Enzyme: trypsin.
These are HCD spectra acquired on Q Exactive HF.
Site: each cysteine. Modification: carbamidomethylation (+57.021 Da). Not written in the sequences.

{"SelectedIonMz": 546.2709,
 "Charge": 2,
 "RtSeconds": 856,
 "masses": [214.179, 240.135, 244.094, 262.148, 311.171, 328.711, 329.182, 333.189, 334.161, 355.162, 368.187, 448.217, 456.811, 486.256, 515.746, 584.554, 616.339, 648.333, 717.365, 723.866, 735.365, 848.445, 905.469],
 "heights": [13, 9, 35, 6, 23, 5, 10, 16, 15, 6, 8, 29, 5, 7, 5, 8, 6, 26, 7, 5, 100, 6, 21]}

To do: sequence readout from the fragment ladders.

Neutral mass 1090.527 Da (precursor m/z 546.2709, 2+).

The y ladder begins at 19.018 (water plus a proton) and is read from the C-terminus:
y2 262.148: +243.130 = a gap consistent with D + K, or R + S
y3 333.189: +71.041 = A
y4 448.217: +115.028 = D
y(n) 648.333: +200.116 = a gap consistent with L/I + S, or T + V
y(n) 735.365: +87.032 = S
y(n) 848.445: +113.080 = L/I
y(n) 905.469: +57.024 = G
Subtract the last y ion from the whole peptide (MH+): 186.07 = a gap consistent with W, or A + D, or E + G

What the steps support is (186.07 Da)GLS(200.116 Da)DA(243.130 Da); they leave the rest open. Mass does not tell L from I, so L stands for either.

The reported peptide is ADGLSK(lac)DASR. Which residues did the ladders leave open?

AD accounts for the 186.07 gap (calc. 186.064).
K(lac) accounts for the 200.116 gap (calc. 200.116).
SR accounts for the 243.130 gap (calc. 243.133).
Peptide mass: 1090.525 Da (calculated).

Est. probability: 90%
Assignments:
y2 262.148
y3 333.189
y4 448.217
y5 648.333
y6 735.365
y6++ 368.187
y7 848.445
y8 905.469
b3 244.094